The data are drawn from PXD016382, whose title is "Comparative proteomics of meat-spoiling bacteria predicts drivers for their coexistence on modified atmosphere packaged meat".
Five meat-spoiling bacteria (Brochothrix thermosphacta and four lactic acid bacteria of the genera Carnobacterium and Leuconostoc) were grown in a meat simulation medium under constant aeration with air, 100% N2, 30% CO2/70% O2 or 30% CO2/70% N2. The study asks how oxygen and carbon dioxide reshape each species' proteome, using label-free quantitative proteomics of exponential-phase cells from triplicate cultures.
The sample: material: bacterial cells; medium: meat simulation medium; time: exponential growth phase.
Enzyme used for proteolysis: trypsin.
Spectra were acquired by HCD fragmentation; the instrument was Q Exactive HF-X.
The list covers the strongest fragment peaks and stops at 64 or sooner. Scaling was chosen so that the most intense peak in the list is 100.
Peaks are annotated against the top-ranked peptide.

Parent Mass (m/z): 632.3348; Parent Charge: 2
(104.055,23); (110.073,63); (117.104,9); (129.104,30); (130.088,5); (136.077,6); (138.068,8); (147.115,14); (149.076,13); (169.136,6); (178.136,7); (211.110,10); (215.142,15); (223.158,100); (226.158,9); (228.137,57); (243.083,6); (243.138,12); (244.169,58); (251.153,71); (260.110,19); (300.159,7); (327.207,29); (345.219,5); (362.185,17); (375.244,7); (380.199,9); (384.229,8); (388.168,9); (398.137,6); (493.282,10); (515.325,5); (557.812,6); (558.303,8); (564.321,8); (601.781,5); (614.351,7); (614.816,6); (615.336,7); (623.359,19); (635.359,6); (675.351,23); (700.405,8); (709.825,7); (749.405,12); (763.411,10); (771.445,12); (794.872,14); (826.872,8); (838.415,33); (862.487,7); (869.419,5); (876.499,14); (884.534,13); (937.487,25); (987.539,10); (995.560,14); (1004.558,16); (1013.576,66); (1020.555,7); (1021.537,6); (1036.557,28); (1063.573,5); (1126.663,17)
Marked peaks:
129.104	y1-H2O
104.055	imm(M)
260.110	b2
1004.558	y8
147.115	y1
876.499	y7
763.411	y6
987.539	y8-NH3
388.168	b3
558.303	y9-NH3^2
243.083	b2-NH3
557.812	y9-H2O^2
130.088	y1-NH3
Hits: {"MQQLMDELKK": 0.90}
Mods: none
Observed mass: 1262.655 Da
Residues the ladder does not order: M1-Q2, M5-K9
Probably mixed in: HIELAANIGTPK, charge 2, m/z 632.37; its peaks: y2 244.169, b2 251.153, y3 345.219, b3 380.199, b4 493.282, y5 515.325, b5 564.321, b6 635.359, y7 700.405, b7 749.405, y8 771.445, b8 862.487, y9 884.534, y10 1013.576, b10 1020.555, y11 1126.663